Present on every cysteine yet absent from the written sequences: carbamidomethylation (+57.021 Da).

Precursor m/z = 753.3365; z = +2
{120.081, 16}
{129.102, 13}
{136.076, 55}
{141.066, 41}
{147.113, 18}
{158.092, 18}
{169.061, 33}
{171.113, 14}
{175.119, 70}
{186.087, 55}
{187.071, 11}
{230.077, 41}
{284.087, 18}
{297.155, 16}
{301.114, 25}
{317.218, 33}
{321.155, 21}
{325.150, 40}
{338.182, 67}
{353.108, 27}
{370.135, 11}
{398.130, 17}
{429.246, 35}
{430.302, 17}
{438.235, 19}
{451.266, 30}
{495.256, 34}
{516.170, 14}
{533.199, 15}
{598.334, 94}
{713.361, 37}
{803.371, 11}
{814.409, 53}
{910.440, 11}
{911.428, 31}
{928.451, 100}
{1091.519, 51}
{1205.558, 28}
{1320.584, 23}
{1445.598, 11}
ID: ANDNYNTDFIYR - firm, 99%
Error: +0.1 ppm | Share of listed intensity explained: 70% | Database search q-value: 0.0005 | Source protein: ATP-dependent 6-phosphofructokinase (LOC118270306, A0A2H1W9K4) | Position in protein: 640-651 | Measured neutral mass: 1504.658 Da | Residues whose order the peaks leave open: A1-N2
Ions assigned: 120.081 imm(F), 136.076 imm(Y), 158.092 a2, 169.061 b2-NH3, 175.119 y1, 186.087 b2, 230.077 int. ND, 284.087 b3-NH3, 301.114 b3, 321.155 y2-NH3, 338.182 y2, 398.130 b4-NH3, 451.266 y3, 598.334 y4, 713.361 y5, 814.409 y6, 910.440 y7-H2O, 911.428 y7-NH3, 928.451 y7, 1091.519 y8, 1205.558 y9, 1320.584 y10

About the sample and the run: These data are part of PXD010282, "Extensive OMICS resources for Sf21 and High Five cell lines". The study's record names Spodoptera frugiperda and Trichoplusia ni. Sample conditions: strain: Sf21; material: cells; extract: tryptic peptides, high pH reversed-phase prefractionated; method: MaxQuant Andromeda peak list, HCD FTMS. Enzyme used for proteolysis: trypsin. Peaks come from MaxQuant's processed lists, in which most multiply charged fragments are given as 1+.